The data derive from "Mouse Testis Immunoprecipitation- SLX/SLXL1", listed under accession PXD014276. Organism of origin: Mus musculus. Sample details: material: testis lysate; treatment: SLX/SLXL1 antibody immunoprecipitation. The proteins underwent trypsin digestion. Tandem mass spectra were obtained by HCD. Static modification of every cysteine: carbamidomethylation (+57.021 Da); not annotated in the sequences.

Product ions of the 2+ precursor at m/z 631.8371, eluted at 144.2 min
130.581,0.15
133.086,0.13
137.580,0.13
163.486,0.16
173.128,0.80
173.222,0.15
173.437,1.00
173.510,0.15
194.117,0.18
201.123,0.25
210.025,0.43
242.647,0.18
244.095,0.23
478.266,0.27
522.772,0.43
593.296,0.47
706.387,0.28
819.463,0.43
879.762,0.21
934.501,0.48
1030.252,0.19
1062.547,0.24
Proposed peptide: SLQDLIDSLMK - 99%
PTMs: none; Elemental formula: C54H95N13O19S; Monoisotopic mass: 1261.6588 Da; Precursor mass error: +0.7 ppm; Intensity explained: 46%; Organism: Mus musculus; Precursor neutral mass: 1261.660 Da
Fragment assignments: 173.128: a2+, 201.123: b2+, 478.266: y4+, 522.772: y9-H2O++, 593.296: y5+, 706.387: y6+, 819.463: y7+, 1062.547: y9+